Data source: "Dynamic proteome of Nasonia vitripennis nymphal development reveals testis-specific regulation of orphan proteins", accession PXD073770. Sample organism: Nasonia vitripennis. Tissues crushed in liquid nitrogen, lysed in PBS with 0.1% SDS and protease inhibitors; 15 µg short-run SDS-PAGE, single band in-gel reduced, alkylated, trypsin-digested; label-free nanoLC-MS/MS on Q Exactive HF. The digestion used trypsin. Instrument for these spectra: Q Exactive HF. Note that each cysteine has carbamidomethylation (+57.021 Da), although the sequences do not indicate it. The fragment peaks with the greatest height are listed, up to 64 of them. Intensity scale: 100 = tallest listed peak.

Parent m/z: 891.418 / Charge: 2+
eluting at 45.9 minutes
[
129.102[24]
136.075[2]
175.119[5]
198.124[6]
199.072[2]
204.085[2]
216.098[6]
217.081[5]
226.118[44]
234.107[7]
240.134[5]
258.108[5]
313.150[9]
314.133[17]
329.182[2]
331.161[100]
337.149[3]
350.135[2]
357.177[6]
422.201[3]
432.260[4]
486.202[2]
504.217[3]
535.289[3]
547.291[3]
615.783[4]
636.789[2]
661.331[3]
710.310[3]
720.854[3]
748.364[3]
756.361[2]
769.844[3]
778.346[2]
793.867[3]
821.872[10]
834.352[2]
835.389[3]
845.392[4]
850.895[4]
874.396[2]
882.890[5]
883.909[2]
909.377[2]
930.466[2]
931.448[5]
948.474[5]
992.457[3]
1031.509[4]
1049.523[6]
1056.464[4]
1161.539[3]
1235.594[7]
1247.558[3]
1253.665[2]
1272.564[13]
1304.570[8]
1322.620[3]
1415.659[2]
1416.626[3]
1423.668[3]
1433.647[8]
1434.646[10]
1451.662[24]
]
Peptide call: GFKVDNSSLTGESEPQS
Match confidence: 0.99
Modifications: none
Intensity explained: 65%
Bonds covered: 11 of 16
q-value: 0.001
Stretches of unproven order: G1-V4, G11-E12, Q16-S17
Assigned peaks: 198.12 -> PQ-CO internal; 216.10 -> y(2)-H2O; 217.08 -> y(2)-NH3; 226.12 -> PQ internal; 234.11 -> y(2); 313.15 -> y(3)-H2O; 314.13 -> y(3)-NH3; 331.16 -> y(3); 432.26 -> b(4); 547.29 -> b(5); 661.33 -> b(6); 748.36 -> b(7); 834.35 -> y(8); 835.39 -> b(8); 882.89 -> precursor-NH3^2; 930.47 -> b(9)-H2O; 931.45 -> b(9)-NH3; 948.47 -> b(9); 1031.51 -> b(10)-H2O; 1049.52 -> b(10); 1235.59 -> b(12); 1322.62 -> b(13); 1423.67 -> a(14); 1433.65 -> b(14)-H2O; 1434.65 -> b(14)-NH3; 1451.66 -> b(14)